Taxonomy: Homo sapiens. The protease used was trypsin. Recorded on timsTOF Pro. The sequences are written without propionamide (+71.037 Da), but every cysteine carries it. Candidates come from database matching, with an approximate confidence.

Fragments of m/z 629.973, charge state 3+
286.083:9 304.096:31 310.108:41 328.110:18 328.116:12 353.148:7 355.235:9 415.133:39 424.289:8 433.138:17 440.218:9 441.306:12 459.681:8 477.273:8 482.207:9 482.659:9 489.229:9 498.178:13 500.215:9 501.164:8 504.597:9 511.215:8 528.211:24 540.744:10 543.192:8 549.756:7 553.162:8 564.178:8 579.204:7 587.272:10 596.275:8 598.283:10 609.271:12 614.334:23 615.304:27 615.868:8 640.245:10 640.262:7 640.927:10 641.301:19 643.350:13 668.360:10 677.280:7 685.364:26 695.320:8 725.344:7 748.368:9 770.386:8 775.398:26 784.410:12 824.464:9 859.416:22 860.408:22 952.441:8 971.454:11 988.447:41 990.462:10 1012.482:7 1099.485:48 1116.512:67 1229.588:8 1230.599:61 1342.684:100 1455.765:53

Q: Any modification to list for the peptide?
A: The answer is no.

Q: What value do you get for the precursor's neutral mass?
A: The m/z less the proton mass (1.00728), all multiplied by 3, is 1886.897 Da.

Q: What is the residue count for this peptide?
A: 15 amino acid residues.

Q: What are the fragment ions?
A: 477.273 y4; 614.334 y5; 685.364 y6; 859.416 y7; 988.447 y8; 1116.512 y9; 1229.588 y10; 615.304 y10++; 1342.684 y11; 1455.765 y12; 304.096 b2; 433.138 b3; 1099.485 y9-NH3; 549.756 y9-H2O++; 286.083 b2-H2O; 415.133 b3-H2O; 528.211 b4-H2O; 641.301 b5-H2O; 1012.482 b8-NH3; 355.235 int. LLQ

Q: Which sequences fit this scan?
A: ECELLLQECAHQTTK (prob. 99%)